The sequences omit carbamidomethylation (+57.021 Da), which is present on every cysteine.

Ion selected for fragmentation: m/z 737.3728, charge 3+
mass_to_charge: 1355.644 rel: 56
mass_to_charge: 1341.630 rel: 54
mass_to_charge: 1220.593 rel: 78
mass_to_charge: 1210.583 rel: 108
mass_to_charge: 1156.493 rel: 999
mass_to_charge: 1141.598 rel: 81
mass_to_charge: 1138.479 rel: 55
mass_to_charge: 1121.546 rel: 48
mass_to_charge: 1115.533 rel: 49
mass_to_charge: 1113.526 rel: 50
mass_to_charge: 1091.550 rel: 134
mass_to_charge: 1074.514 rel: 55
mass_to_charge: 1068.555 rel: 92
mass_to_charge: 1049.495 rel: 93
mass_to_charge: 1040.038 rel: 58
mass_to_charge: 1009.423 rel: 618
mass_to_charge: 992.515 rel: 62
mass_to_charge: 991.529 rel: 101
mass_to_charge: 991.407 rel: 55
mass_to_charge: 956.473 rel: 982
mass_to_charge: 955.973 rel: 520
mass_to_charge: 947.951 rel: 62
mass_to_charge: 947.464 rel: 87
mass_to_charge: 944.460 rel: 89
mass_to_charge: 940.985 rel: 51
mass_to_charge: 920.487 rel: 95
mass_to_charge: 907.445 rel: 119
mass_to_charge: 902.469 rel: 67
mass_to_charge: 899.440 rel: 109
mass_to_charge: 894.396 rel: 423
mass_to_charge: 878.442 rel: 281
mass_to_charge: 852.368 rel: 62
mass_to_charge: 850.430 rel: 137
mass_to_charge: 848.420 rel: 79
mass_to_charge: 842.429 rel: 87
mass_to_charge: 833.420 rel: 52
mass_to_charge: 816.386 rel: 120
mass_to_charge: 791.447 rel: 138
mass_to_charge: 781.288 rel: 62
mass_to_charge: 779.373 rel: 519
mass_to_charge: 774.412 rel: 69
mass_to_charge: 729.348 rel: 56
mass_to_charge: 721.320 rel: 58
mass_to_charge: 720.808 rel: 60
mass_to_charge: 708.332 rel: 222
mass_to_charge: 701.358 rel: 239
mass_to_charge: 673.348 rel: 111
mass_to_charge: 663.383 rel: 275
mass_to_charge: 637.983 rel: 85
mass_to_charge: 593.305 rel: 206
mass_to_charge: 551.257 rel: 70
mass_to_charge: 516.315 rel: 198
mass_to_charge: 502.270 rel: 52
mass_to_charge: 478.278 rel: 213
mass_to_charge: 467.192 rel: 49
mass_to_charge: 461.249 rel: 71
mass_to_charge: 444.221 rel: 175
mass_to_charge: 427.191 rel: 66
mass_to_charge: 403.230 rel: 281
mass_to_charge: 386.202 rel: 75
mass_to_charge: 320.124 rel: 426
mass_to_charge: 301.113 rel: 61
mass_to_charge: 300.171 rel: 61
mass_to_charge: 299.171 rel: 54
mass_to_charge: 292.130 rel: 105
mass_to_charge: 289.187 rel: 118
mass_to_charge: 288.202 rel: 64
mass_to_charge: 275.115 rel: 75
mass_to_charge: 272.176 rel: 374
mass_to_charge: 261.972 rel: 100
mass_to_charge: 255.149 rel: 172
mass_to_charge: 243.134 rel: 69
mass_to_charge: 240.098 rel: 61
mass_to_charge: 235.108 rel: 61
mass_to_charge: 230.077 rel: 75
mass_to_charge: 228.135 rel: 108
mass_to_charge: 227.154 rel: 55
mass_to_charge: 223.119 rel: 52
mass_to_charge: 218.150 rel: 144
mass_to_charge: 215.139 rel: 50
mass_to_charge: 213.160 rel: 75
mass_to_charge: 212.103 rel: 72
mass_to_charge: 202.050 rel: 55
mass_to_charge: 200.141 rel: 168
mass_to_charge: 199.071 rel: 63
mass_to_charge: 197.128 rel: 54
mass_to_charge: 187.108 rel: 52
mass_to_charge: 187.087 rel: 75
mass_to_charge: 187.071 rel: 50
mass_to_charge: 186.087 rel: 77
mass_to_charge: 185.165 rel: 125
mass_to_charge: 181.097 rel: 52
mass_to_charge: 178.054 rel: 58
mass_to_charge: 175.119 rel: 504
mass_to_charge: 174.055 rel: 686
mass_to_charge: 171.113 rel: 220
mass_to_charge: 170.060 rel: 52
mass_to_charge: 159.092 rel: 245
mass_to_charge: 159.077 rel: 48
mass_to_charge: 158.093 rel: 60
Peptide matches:
1. WLPNTTRPEWLDGSLPGDR [99%]
Elemental formula: C99H148N28O30
Precursor error: +2.2 ppm
Share of listed intensity explained: 25%
Cleavages seen: 7 of 18
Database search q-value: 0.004
From protein: Chlorophyll a-b binding protein CP29 (Lhcb4, Q93WD2)
Species: Chlamydomonas reinhardtii
Specificity: one end was not made by the enzyme
Fragment ions: y1 175.119, y4 444.221, y7 701.358, y8 816.386, y15(2+) 850.430, y16(2+) 907.445, y17(2+) 955.973, b2 300.171, y1-NH3 158.093, y4-NH3 427.191, y17-NH3(2+) 947.464, a2 272.176, immonium W 159.092, y17(2+) iso1 956.473

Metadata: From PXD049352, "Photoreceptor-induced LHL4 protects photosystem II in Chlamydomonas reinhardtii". The analysed material came from Chlamydomonas reinhardtii. Enzymatic digestion was performed using trypsin. Tandem mass spectra were obtained on Orbitrap Exploris 480.